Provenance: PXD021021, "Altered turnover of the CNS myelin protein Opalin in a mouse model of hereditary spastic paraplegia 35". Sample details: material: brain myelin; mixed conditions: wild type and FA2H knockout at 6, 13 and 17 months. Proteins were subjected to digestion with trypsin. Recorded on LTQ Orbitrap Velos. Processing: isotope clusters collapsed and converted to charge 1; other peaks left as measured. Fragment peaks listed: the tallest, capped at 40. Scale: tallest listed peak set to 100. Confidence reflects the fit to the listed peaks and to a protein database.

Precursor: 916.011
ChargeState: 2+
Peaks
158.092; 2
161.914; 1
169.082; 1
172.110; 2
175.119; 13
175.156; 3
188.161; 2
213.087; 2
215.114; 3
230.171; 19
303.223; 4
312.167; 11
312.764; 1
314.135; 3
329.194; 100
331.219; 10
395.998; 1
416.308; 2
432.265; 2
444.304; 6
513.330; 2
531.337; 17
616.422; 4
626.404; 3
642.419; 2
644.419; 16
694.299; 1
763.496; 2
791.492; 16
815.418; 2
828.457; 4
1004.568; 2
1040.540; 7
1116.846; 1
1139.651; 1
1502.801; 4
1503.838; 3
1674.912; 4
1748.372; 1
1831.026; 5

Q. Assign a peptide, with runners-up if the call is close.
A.
1. (+229.16)-TLSLFPDTLLGDPGR	near certain, 99%

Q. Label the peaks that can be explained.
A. y1 (175.12); y3 (329.19); y8 (828.46); y10 (1040.54); b1 (331.22); b2 (444.30); b3 (531.34); b4 (644.42); b5 (791.49); y1-NH3 (158.09); y2-NH3 (215.11); y3-NH3 (312.17); b3-H2O (513.33); b4-H2O (626.40); a1 (303.22); a2 (416.31); a4 (616.42); a5 (763.50); precursor (1831.03); internal-PD (213.09); internal-PDT (314.14); whole tag (230.17)

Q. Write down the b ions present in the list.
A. b1, b2, b3, b4 and b5.

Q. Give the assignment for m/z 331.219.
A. Peak at m/z 331.219, assigned b1: the first residue (T), charge 1+.

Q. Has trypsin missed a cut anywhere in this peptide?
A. No missed cleavages.

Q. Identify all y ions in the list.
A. y1, y3, y8 and y10.